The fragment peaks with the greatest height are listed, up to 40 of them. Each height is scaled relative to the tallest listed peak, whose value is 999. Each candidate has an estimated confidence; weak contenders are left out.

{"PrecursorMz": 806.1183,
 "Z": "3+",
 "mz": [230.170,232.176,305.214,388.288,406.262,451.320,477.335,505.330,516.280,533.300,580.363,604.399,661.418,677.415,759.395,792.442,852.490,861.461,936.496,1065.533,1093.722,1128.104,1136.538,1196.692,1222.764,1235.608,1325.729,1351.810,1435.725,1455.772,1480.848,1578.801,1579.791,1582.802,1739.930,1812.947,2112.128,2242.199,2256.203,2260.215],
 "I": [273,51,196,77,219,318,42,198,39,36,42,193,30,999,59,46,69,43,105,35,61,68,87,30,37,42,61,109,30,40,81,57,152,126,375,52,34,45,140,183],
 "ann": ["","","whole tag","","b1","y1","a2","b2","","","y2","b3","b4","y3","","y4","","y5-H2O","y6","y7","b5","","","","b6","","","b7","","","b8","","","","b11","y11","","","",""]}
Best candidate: [+304.2071]-TVVGK[+304.2071]EEEGSDPEK[+304.2071] (99%)
PTMs: a TMTpro tag on the N-terminus, a TMTpro tag on K5 and a TMTpro tag on K14; Molecular formula: C86[13C]21H177N19[15N]6O36; Precursor mass error: +0.7 ppm; Bond coverage: 12 of 13; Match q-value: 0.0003; Protein: Phospholipid-transporting ATPase ABCA3 (Abca3, Q8R420); Protein positions: 499-512; Organism: Mus musculus; Order taken from the database: G9-S10

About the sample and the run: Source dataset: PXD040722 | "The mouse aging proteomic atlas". The sample analysed here came from Mus musculus. Sample conditions: strain: C57BL/6J; genotype: wild type; mixed in run: ages 6, 15, 24 and 30 months. The protease here was trypsin. Mass spectrometer used: Orbitrap Fusion Lumos.